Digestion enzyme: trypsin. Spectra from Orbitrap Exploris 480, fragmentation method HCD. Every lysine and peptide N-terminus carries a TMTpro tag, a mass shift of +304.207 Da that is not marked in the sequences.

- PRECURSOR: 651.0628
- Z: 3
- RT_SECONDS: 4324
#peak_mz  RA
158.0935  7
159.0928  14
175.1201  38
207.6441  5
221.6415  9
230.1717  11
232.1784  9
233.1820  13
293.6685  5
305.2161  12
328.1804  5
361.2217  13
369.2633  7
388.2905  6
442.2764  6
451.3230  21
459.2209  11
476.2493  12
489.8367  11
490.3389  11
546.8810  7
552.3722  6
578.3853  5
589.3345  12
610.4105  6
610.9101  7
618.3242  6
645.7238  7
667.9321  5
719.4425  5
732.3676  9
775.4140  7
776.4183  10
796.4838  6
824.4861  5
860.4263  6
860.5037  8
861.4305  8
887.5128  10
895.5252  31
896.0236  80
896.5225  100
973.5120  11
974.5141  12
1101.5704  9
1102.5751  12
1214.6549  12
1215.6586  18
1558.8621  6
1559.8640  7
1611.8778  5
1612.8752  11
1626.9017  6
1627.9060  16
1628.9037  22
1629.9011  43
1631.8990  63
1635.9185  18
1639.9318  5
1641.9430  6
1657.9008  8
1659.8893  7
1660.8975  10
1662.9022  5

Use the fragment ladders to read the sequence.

For the precursor at m/z 651.0628 in charge state 3+, the neutral mass is 1950.167 Da.

y series, C-terminal end first, starting from the mass of water plus a proton (19.018):
y1 175.1201: +156.1023 = R
y3 361.2217: +186.1016 = a gap that may be S + V (this step gives no order)
y5 618.3242: +257.1025 = a gap that may be A + W, or E + Q (this step gives no order)
y6 732.3676: +114.0434 = N
y7 860.4263: +128.0587 = Q
y8 973.5120: +113.0857 = L/I
y9 1101.5704: +128.0584 = Q
y10 1214.6549: +113.0845 = L/I
From the final y ion to the full peptide (MH+): 736.52 = K(+304.21) with the terminal +304.21

These singly charged ions give only part of the sequence: KLQLQN{257.1025}{186.1016}R. L is written for L/I.

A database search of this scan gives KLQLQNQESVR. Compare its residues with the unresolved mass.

257.1025: QE, 257.101 by calculation
186.1016: SV, 186.100 by calculation
Its calculated mass is 1950.151 Da, and the precursor gives 1950.167.

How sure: high, 99%
What each peak is:
158.09,y1-NH3
175.12,y1
305.22,cleaved tag
361.22,y3
369.26,b1^2+
489.84,b3^2+
490.34,b3^2+ isotope
610.41,b5^2+
610.91,b5^2+ isotope
618.32,y5
732.37,y6
860.43,y7
973.51,y8
974.51,y8 isotope
1101.57,y9
1102.58,y9 isotope
1214.65,y10
1215.66,y10 isotope